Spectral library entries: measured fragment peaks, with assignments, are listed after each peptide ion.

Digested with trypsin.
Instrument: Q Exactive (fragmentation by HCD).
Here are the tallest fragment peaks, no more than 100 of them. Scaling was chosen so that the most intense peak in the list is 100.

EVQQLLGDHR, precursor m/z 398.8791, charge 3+
183.113(100)
312.178(99) [y2]
86.097(97) [L/I immonium]
101.071(61) [Q immonium]
484.226(58) [y4]
84.045(35) [E-H2O immonium]
597.310(32) [y5]
201.123(32) [a2]
120.081(31)
175.119(30) [y1]
475.248(23) [y8-NH3++]
200.103(22)
211.107(21) [b2-H2O]
328.161(21)
299.158(19) [y5++]
172.108(18)
411.217(18) [y7-NH3++]
242.617(16) [y4++]
240.098(15)
339.166(15) [b3-H2O]
353.180(15)
159.091(13)
129.102(13)
199.180(12) [internal-LL-CO]
129.066(11)
257.124(11) [internal-QQ]
474.754(11) [y8-H2O++]
84.081(11)
170.060(11)
268.165(11)
710.389(10) [y6]
355.700(10) [y6++]
197.129(10)
271.141(9)
466.735(9)
410.722(9) [y7-H2O++]
288.202(9)
648.319(9)
239.114(9)
637.329(8)
102.056(8) [a1]
136.076(8)
110.071(8) [H immonium]
325.186(8)
143.118(7) [internal-LG-CO]
533.291(7) [y9++]
156.593(7) [y2++]
138.091(7)
427.204(6) [y3]
214.155(6) [internal-QL-CO]
316.837(6)
532.289(6)
294.166(5) [y2-H2O]
212.104(5)
647.316(5)
356.197(5)
155.118(5)
143.081(5)
352.197(5)
147.113(5)
244.166(5)
242.150(5) [internal-QL]
311.490(5)
447.765(5)
228.134(4) [internal-VQ]
112.087(4) [R-NH3 immonium]
171.113(4) [internal-LG]
96.772(4)
96.779(4)
283.140(3)
169.133(3)
235.108(3)
115.087(3)
224.139(3)
146.092(2)
157.133(2)
183.129(2)
607.291(2)
325.151(2)
227.174(2) [internal-LL]
370.204(2)
86.102(2)
311.170(2)
420.231(2)
226.118(2)
196.144(2)
155.082(2)
173.092(2)
159.079(2)
378.201(2)
499.323(2)
229.119(2) [b2]
466.241(2)
531.285(2)
722.362(2)
185.164(2)
317.505(2)
357.175(2) [b3]
739.371(2)
515.289(2)
P(correct): 99%

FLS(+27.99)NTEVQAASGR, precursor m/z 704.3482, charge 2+
233.165(100) [a2]
1147.534(85) [y11]
120.081(72) [F immonium]
688.373(57) [y7]
589.305(46) [y6]
817.416(40) [y8]
261.160(36) [b2]
461.247(30) [y5]
390.209(20) [y4]
319.172(19) [y3]
1130.507(18) [y11-NH3]
918.461(17) [y9]
1032.504(15) [y10]
874.470(13)
1129.527(12) [y11-H2O]
560.317(10)
232.141(9) [y2]
1003.517(8)
376.185(8) [b3]
175.119(7) [y1]
274.103(7)
694.829(7)
671.345(6) [y7-NH3]
947.520(6)
1101.515(6)
313.115(6)
787.438(6)
460.112(6)
1060.489(5)
622.297(5) [y12-NH3++]
572.279(5) [y6-NH3]
127.505(4)
444.218(4) [y5-NH3]
556.247(4)
1260.606(4) [y12]
573.261(4) [b5-H2O]
295.103(4)
591.277(4) [b5]
686.309(4)
216.098(4) [internal-NT]
1015.482(3) [y10-NH3]
424.145(3)
442.158(3)
574.255(3) [b5-NH3]
946.528(3)
204.134(2)
256.092(2)
329.147(2)
546.257(2)
136.076(2)
817.267(2)
285.118(2)
426.195(2)
303.177(2)
201.123(2)
127.495(2)
129.103(2)
460.173(2)
589.215(2)
670.356(2) [y7-H2O]
158.092(2) [y1-NH3]
147.112(2)
261.090(2)
231.097(2) [internal-TE]
228.132(2) [internal-VQ]
233.185(1)
1243.562(1)
445.208(1)
462.114(1)
219.080(1)
414.163(1)
657.286(1)
212.066(1)
343.163(1) [internal-LS(+27.99)N]
101.071(1) [Q immonium]
555.241(1)
1112.489(1)
1178.548(1)
675.302(1)
1147.779(1)
311.170(1)
1084.485(1)
1179.533(1)
800.381(1)
802.363(1) [b7-NH3]
901.458(1)
935.454(1)
571.290(1) [y6-H2O]
736.389(1)
103.054(1)
442.102(1)
127.615(1)
1148.299(1)
702.297(1)
141.065(1)
685.279(1)
637.282(1)
1134.539(1)
545.275(1)
330.183(1)
P(correct): 90%